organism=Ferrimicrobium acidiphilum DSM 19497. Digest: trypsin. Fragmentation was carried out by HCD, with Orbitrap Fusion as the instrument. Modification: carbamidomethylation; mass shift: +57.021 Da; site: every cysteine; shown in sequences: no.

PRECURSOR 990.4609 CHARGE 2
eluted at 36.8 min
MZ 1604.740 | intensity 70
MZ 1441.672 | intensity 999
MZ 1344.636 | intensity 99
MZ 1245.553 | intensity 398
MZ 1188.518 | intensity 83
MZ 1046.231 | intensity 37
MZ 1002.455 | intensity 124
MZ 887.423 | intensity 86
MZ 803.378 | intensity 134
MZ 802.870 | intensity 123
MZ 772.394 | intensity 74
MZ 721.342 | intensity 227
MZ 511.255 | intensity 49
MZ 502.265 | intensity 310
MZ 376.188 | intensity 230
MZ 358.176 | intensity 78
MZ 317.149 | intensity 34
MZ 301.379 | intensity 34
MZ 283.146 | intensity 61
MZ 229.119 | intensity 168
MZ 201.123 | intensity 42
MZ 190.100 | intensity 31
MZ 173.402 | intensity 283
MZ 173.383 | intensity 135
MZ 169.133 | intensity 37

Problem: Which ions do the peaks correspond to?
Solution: a2 at 201.123, b2 at 229.119, b3-18 at 358.176, b3 at 376.188, y4 at 502.265, y13(2+) at 721.342, y7 at 772.394, y14(2+) at 802.870, y14(2+) M+1 at 803.378, y8 at 887.423, y9 at 1002.455, y10 at 1188.518, y11 at 1245.553, y12 at 1344.636, y13 at 1441.672, y14 at 1604.740

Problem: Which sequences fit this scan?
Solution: {"EVFYPVGWDDNGVPTER": "99%"}

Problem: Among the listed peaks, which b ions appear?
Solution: b2 and b3.